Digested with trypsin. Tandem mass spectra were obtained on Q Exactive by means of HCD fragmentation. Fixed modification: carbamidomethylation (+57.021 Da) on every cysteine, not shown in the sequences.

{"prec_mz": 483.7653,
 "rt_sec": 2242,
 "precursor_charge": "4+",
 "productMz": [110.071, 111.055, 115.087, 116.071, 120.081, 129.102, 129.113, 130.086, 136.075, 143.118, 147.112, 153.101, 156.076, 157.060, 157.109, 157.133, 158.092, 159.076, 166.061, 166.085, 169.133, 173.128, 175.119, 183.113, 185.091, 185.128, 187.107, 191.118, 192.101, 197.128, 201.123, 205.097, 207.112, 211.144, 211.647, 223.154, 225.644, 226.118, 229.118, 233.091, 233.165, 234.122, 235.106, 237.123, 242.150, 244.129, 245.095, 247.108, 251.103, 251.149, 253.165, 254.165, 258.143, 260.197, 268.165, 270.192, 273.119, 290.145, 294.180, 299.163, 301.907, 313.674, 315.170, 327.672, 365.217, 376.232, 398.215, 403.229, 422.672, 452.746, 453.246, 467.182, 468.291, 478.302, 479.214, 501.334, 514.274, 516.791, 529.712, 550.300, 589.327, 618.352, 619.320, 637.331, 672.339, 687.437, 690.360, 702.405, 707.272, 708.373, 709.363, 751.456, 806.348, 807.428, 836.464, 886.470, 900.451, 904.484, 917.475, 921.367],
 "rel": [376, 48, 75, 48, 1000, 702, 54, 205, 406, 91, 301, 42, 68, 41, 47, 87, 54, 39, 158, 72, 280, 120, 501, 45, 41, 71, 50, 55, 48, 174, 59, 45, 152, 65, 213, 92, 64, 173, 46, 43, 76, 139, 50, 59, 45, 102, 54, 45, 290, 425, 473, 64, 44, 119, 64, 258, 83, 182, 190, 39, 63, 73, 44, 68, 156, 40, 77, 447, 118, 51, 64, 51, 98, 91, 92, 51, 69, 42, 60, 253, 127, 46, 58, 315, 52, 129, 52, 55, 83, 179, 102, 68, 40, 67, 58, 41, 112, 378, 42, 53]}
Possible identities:
1. LRPM(ox)TGLDKPVASFLDR (99%)
Molecular formula: C85H142N24O25S | Monoisotopic mass: 1931.0299 Da | Error: +1.2 ppm | Share of listed intensity explained: 38% | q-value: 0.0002 | Stretches of unproven order: L1-R2, P3-M4, T5-G6, L7-D8
Fragment ions: F immonium 120.08; R immonium 129.11; y1-H2O 157.11; y1-NH3 158.09; y1 175.12; b2-NH3 253.17; internal VAS 258.14; internal PVA 268.17; b2 270.19; y2-NH3 273.12; y2 290.15; b5-H2O(2+) 299.16; b6-H2O(2+) 327.67; y3 403.23; y8(2+) 452.75; b4 514.27; y9(2+) 516.79; y4 550.30; y5-H2O 619.32; y5 637.33; b6 672.34; y6-H2O 690.36; y6 708.37; y7 807.43; b8-CH4SO 836.46; y8-H2O 886.47; b8 900.45; y8 904.48